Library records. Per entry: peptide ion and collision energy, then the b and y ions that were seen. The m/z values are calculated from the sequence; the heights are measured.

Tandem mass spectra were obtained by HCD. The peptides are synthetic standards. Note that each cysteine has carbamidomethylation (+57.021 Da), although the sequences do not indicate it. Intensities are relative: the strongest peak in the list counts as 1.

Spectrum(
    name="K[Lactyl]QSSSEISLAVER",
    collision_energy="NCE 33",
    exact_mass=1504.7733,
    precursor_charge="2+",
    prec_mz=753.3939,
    peaks=[(1177.6060, 1.00, "y11"), (329.1819, 0.28, "b2"), (1090.5739, 0.24, "y10"), (674.3832, 0.20, "y6"), (1003.5419, 0.18, "y9"), (787.4672, 0.15, "y7"), (175.1190, 0.13, "y1"), (416.2140, 0.12, "b3"), (1305.6644, 0.12, "y12"), (916.5098, 0.10, "y8"), (474.2671, 0.09, "y4"), (403.2299, 0.05, "y3"), (304.1616, 0.05, "y2"), (587.3511, 0.04, "y5"), (503.2460, 0.01, "b4"), (719.3206, 0.01, "b6"), (653.3359, 0.01, "y12^2")]
)

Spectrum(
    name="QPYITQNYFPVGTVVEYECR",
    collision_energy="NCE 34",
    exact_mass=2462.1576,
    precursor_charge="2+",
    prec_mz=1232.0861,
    peaks=[(1308.6252, 1.00, "y11"), (1455.6937, 0.30, "y12"), (1112.5040, 0.27, "y9"), (335.1496, 0.26, "y2"), (627.2555, 0.22, "y4"), (175.1190, 0.22, "y1"), (389.1819, 0.15, "b3"), (855.3665, 0.15, "y6"), (1618.7570, 0.13, "y13"), (756.2981, 0.11, "y5"), (1732.7999, 0.11, "y14"), (1961.9062, 0.09, "y16"), (226.1186, 0.08, "b2"), (954.4349, 0.07, "y7"), (464.1922, 0.06, "y3"), (1860.8585, 0.05, "y15"), (1211.5725, 0.05, "y10"), (1055.4827, 0.04, "y8")]
)

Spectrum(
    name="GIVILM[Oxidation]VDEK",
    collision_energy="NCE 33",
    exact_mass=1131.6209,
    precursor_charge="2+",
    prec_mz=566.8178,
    peaks=[(750.3702, 1.00, "y6"), (171.1128, 0.80, "b2"), (863.4543, 0.72, "y7"), (270.1812, 0.62, "b3"), (637.2861, 0.43, "y5"), (962.5227, 0.40, "y8"), (276.1554, 0.24, "y2"), (490.2508, 0.23, "y4"), (391.1823, 0.22, "y3"), (147.1128, 0.19, "y1"), (432.2308, 0.08, "y7^2"), (383.2653, 0.08, "b4"), (375.6888, 0.04, "y6^2")]
)

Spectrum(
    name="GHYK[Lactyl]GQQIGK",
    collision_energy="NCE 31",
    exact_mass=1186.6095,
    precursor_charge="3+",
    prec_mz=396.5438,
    peaks=[(279.6372, 1.00, "b4^2"), (204.1343, 0.92, "y2"), (558.2671, 0.80, "b4"), (195.0876, 0.67, "b2"), (317.2183, 0.34, "y3"), (358.1510, 0.33, "b3"), (147.1128, 0.29, "y1"), (445.2769, 0.24, "y4"), (615.2885, 0.20, "b5"), (308.1479, 0.18, "b5^2"), (372.1772, 0.16, "b6^2"), (743.3471, 0.15, "b6"), (630.3569, 0.08, "y6"), (436.2065, 0.06, "b7^2"), (871.4057, 0.03, "b7"), (573.3355, 0.03, "y5"), (287.1714, 0.02, "y5^2"), (521.2593, 0.01, "b9^2"), (830.4730, 0.01, "y7")]
)

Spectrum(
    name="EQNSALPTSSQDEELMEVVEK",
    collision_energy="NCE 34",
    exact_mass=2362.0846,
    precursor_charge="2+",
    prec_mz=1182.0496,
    peaks=[(1720.7946, 1.00, "y15"), (258.1085, 0.26, "b2"), (530.2205, 0.21, "b5"), (276.1554, 0.21, "y2"), (734.3753, 0.19, "y6"), (847.4594, 0.18, "y7"), (474.2922, 0.15, "y4"), (375.2238, 0.14, "y3"), (1522.6941, 0.13, "y13"), (1220.5715, 0.13, "y10"), (147.1128, 0.13, "y1"), (1435.6621, 0.13, "y12"), (643.3046, 0.11, "b6"), (1105.5446, 0.09, "y9"), (603.3348, 0.09, "y5"), (372.1514, 0.09, "b3"), (1833.8787, 0.08, "y16"), (976.5020, 0.07, "y8"), (459.1834, 0.06, "b4")]
)

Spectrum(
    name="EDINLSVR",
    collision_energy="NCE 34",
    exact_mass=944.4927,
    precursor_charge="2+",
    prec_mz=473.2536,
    peaks=[(588.3464, 1.00, "y5"), (361.2194, 0.63, "y3"), (474.3035, 0.53, "y4"), (175.1190, 0.45, "y1"), (701.4304, 0.33, "y6"), (245.0768, 0.31, "b2"), (274.1874, 0.15, "y2"), (816.4574, 0.10, "y7")]
)

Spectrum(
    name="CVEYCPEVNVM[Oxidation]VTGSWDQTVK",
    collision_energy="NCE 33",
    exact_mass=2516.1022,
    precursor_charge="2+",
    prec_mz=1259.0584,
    peaks=[(920.4472, 1.00, "y8"), (1267.5988, 0.86, "y11"), (475.2875, 0.69, "y4"), (1480.7101, 0.62, "y13"), (1021.4949, 0.62, "y9"), (1805.8738, 0.51, "y16"), (147.1128, 0.45, "y1")]
)

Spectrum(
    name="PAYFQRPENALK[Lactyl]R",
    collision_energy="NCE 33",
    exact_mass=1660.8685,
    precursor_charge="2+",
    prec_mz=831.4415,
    peaks=[(175.1190, 1.00, "y1"), (899.4945, 0.88, "y7"), (169.0972, 0.38, "b2"), (673.3992, 0.25, "y5"), (1287.6481, 0.24, "b11"), (1487.7642, 0.24, "b12"), (332.1605, 0.23, "b3"), (763.3886, 0.21, "b6"), (989.4839, 0.18, "b8"), (587.7856, 0.16, "b10^2"), (1103.5269, 0.12, "b9"), (552.2671, 0.11, "b9^2"), (782.9152, 0.08, "y12^2"), (607.2875, 0.08, "b5"), (744.3857, 0.08, "b12^2"), (528.3015, 0.07, "y8^2")]
)